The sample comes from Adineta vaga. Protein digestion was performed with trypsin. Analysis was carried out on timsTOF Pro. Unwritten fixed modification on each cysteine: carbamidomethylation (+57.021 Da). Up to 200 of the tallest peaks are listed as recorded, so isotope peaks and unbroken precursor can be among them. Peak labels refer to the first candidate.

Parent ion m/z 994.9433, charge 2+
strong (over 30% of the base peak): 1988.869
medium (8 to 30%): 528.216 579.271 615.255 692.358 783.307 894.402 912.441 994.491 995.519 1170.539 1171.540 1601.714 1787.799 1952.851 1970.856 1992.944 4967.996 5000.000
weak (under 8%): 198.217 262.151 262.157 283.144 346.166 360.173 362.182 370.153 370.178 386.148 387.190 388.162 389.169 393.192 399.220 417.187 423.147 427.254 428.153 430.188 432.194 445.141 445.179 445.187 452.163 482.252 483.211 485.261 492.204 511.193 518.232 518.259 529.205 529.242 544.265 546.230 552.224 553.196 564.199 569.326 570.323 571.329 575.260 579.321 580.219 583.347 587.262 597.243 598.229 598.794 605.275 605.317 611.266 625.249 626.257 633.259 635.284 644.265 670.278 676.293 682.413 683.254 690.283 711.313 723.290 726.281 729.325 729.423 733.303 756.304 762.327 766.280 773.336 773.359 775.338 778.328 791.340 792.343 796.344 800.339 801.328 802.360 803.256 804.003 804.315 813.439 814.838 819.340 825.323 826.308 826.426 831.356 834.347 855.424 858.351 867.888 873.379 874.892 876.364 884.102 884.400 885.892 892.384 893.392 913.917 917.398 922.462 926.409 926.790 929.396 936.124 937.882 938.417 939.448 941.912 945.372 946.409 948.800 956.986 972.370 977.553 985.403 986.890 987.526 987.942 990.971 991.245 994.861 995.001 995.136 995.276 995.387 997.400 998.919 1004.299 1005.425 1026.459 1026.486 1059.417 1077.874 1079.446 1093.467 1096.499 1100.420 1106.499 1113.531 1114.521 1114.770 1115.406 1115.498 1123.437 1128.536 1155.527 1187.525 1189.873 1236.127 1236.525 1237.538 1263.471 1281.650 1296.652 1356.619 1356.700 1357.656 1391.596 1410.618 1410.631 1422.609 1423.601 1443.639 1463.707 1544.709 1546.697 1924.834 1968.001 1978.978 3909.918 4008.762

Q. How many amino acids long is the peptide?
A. Residues: 17.

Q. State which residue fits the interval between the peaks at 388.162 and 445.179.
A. The two peaks differ by 57.017; this matches glycine (G), residue mass 57.021.

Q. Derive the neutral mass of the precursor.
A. 1987.872 Da = 2 × (m/z − 1.00728).

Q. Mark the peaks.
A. y_2 = 262.151, y_3 = 393.192, y_4 = 579.271, y_5 = 692.358, y_6 = 855.424, y_7 = 912.441, y_8 = 1026.486, y_9 = 1113.531, y_10 = 1170.539, y_11 = 1356.619, y_12 = 1443.639, y_13 = 1544.709, y_14 = 1601.714, y_15 = 1787.799, y_15 2+ = 894.402, b_3 = 388.162, b_4 = 445.179, b_5 = 546.230, b_6 = 633.259, b_7 = 819.340, b_8 = 876.364, b_13 = 1410.618, y_9-NH3 = 1096.499, y_15-NH3 2+ = 885.892, y_16-NH3 2+ = 929.396, b_3-H2O = 370.153, b_4-NH3 = 428.153, b_5-H2O = 528.216, b_5-NH3 = 529.205, b_6-H2O = 615.255, b_7-H2O = 801.328, b_8-H2O = 858.351, b_9-H2O = 945.372, b_10-H2O = 1059.417, a_3 = 360.173, a_4 = 417.187, precursor = 1988.869, b_3 isotope = 389.169, y_10 isotope = 1171.540

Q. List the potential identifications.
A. NSWGTSWGSNGYIWMSR (99%)